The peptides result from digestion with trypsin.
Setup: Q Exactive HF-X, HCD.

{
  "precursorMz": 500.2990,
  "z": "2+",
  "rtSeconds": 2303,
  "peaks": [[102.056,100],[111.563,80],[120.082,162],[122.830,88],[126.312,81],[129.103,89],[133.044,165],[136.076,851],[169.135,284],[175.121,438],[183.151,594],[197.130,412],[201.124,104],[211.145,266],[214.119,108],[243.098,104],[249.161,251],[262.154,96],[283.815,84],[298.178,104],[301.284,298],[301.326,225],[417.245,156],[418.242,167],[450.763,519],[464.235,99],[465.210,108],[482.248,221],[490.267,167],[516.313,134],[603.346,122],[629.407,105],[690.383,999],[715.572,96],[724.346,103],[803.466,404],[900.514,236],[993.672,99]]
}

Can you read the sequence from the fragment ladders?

Precursor m/z = 500.2990, charge = 2+, neutral mass = 998.583 Da.

The y-ion series, read from the C-terminus, with a start of 19.018 (water plus a proton):
y1 175.121: +156.103 = R
y? 490.267: +315.146 = a gap, left open
y? 603.346: +113.079 = L/I
y? 690.383: +87.037 = S
y? 803.466: +113.083 = L/I
y? 900.514: +97.048 = P
Difference between MH+ and the last y ion: 99.08 = V

These singly charged ions give only part of the sequence: VPLSL[315.146 Da]R. L = Leu or Ile.

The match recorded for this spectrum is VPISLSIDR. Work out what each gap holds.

- SID: calculated 315.143, observed 315.146
Peptide mass: 998.576 Da (calculated).

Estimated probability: 99%
Marked peaks:
y1	175.121
y4	490.267
y5	603.346
y6	690.383
y7	803.466
y8	900.514
y8++	450.763
b2	197.130
a2	169.135
internal PI-CO	183.151
internal IS	201.124
internal PI	211.145
internal PIS	298.178